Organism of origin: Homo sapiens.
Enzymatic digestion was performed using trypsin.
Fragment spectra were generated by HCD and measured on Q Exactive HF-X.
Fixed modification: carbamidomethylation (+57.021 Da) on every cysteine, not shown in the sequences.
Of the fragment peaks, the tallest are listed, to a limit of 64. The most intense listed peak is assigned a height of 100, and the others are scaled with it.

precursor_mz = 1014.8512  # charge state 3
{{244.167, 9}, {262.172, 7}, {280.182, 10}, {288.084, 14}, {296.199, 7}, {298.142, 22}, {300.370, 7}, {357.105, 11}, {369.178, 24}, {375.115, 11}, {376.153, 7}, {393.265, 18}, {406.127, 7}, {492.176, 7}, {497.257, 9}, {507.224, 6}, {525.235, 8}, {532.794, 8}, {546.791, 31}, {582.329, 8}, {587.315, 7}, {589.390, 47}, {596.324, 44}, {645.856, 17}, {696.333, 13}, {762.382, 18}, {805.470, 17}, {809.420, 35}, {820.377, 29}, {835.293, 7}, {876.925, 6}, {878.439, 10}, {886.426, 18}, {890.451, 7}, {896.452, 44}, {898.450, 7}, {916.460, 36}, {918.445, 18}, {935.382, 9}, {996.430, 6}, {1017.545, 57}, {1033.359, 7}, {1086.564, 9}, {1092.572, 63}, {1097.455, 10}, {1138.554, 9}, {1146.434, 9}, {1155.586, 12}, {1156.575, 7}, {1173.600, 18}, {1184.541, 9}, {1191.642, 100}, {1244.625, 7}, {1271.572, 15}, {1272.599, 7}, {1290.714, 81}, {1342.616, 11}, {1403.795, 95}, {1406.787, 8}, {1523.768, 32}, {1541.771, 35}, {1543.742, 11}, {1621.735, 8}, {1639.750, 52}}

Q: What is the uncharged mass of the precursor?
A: The expression (m/z − 1.00728) × 3 evaluates to 3041.532 Da.

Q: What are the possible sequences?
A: ASALSEHISPVVVIPAEASS(+79.97)PDSEPVLEK(+4.03)
Conf.: 0.98

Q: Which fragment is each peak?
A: y2 (280.18), y3 (393.27), y5 (589.39), y7 (805.47), y9 (1017.55), y10 (1184.54), y11 (1271.57), y12 (1342.62), y15 (1639.75), y15^2 (820.38), y16^2 (876.93), b7 (696.33), b8 (809.42), b9 (896.45), b10^2 (497.26), b11 (1092.57), b11^2 (546.79), b12 (1191.64), b12^2 (596.32), b13 (1290.71), b13^2 (645.86), b14 (1403.80), y2-H2O (262.17), y10-H3PO4 (1086.56), y11-H3PO4 (1173.60), y12-H3PO4 (1244.63), y15-H3PO4 (1541.77), y15-H2O (1621.74), b9-H2O (878.44), b12-H2O^2 (587.32), internal PVV (296.20), internal PAE (298.14), internal PAEA (369.18)